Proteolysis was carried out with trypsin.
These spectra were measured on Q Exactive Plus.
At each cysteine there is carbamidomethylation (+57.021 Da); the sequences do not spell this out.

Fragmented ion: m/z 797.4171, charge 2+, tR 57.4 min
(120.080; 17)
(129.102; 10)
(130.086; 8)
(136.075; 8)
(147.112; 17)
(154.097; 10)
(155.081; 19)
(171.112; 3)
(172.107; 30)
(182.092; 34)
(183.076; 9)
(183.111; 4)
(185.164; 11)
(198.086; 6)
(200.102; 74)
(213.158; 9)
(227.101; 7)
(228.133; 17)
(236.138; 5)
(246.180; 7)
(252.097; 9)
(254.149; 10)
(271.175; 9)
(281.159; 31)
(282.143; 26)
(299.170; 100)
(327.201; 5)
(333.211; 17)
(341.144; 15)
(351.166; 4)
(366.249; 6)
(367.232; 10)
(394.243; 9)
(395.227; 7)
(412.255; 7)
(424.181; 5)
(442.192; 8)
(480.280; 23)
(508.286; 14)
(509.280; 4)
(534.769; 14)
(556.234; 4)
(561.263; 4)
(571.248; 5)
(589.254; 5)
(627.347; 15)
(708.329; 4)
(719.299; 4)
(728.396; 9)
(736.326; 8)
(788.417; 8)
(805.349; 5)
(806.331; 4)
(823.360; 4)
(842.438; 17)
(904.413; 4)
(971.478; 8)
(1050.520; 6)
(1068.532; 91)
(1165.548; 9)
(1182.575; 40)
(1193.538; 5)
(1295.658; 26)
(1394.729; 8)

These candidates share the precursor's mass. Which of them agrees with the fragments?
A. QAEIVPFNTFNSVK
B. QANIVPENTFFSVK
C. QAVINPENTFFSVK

C
The counts of b and y ions that match are 5 for A, 12 for B and 16 for C.

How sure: 99%
Peaks accounted for: 120.080 = F immonium | 129.102 = y1-H2O+ | 130.086 = y1-NH3+ | 147.112 = y1+ | 171.112 = internal AV | 172.107 = a2+ | 182.092 = b2-H2O+ | 183.076 = b2-NH3+ | 185.164 = internal VI-CO | 200.102 = b2+ | 213.158 = internal VI | 227.101 = internal PE | 228.133 = internal IN | 246.180 = y2+ | 271.175 = a3+ | 281.159 = b3-H2O+ | 282.143 = b3-NH3+ | 299.170 = b3+ | 327.201 = internal VIN | 333.211 = y3+ | 341.144 = internal NPE | 394.243 = b4-H2O+ | 395.227 = b4-NH3+ | 412.255 = b4+ | 442.192 = internal PENT | 480.280 = y4+ | 508.286 = b5-H2O+ | 534.769 = y9++ | 627.347 = y5+ | 728.396 = y6+ | 736.326 = internal PENTFF | 842.438 = y7+ | 971.478 = y8+ | 1050.520 = y9-H2O+ | 1068.532 = y9+ | 1165.548 = y10-NH3+ | 1182.575 = y10+ | 1295.658 = y11+ | 1394.729 = y12+